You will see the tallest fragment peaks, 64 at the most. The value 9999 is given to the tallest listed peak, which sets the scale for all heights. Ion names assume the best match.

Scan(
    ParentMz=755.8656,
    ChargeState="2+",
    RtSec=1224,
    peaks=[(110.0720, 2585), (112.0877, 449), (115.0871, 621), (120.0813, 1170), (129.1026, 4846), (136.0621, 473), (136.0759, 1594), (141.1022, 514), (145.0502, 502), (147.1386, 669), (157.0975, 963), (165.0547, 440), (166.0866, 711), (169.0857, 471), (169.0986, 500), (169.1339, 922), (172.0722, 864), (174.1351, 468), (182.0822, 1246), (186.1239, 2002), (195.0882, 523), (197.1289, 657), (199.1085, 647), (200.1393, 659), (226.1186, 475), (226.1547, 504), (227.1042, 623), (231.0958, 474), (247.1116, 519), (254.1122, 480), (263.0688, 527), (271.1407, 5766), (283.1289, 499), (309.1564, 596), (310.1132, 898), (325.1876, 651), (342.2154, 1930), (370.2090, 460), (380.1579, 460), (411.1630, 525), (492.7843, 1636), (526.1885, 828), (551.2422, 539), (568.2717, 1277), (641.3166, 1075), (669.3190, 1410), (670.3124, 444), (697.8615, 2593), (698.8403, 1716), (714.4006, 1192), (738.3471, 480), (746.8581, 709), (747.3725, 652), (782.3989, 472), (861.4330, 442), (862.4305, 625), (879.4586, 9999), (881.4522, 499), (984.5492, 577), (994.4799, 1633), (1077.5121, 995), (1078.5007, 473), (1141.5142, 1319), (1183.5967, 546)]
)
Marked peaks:
  879.4586 y7
  271.1407 b3
  129.1026 a2
  342.2154 a4
  994.4799 y8
  136.0759 imm Y
  669.3190 y5
  1141.5142 y9
  568.2717 y4
  182.0822 y1
  157.0975 b2
  172.0722 GN internal
  746.8581 parent-H2O 2+
  862.4305 y7-NH3
  551.2422 y4-NH3
  263.0688 M(ox)D internal
  247.1116 VM(ox) internal
  283.1289 y2
  254.1122 b3-NH3
  231.0958 ET internal
  782.3989 y6
  370.2090 b4
  112.0877 imm R-NH3
First choice: VGNVM(ox)DPITRETY (prob. 99%)
Monoisotopic mass: 1509.7133 Da
Explained intensity: 54%
Cleavages seen: 10 of 12
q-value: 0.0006
Species: Nitrospira moscoviensis
Measured neutral mass: 1509.717 Da
Order not fixed by the main ion series: V1-G2, R10-E11

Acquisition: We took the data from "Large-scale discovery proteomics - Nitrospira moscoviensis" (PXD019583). Organism of origin: Nitrospira moscoviensis. Experimental condition: strain: M-1; genome: NZ_CP011801.1; material: cells; medium: NOB mineral salts medium with nitrite; setting: membrane bioreactor, steady state; extract: membrane protein fraction (DDM solubilised). The protease here was chymotrypsin. Instrument: Q Exactive.